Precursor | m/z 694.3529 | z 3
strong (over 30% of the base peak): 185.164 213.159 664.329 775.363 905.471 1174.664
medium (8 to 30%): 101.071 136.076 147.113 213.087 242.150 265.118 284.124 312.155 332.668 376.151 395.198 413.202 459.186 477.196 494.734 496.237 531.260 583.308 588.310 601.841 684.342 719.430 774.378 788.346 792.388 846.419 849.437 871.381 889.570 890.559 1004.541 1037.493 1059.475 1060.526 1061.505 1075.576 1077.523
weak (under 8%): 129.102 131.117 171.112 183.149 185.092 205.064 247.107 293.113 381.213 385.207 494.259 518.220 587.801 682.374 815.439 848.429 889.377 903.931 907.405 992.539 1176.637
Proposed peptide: EYTTPDVTVAVLQPADYAK
Confidence: 0.99
Mods: none; Molecular formula: C94H145N21O32; Calculated mass: 2080.0365 Da; Precursor error: +0.2 ppm; Matched intensity: 62%; Neutral mass: 2080.037 Da
Peak assignments:
- 664.329: y6
- 185.164: internal VL-CO
- 905.471: y8
- 213.159: internal VL
- 775.363: y7-NH3
- 1075.576: y10
- 265.118: a2
- 1004.541: y9
- 792.388: y7
- 242.150: internal LQ
- 136.076: imm Y
- 583.308: internal PDVTVA
- 312.155: internal PDV
- 213.087: internal PD
- 774.378: y7-H2O
- 376.151: b3-H2O
- 477.196: b4-H2O
- 413.202: internal TPDV
- 496.237: y4
- 101.071: imm Q
- 147.113: y1
- 332.668: y6^2
- 284.124: internal PAD
- 788.346: b7-H2O
- 381.213: y3
- 293.113: b2
- 129.102: y1-H2O
- 494.259: y9-NH3^2
- 185.092: internal PD-CO
- 518.220: internal PADYA
- 171.112: internal VA
- 907.405: b8

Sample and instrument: The digest was prepared with trypsin. Data were collected with HCD fragmentation on Orbitrap Exploris 480.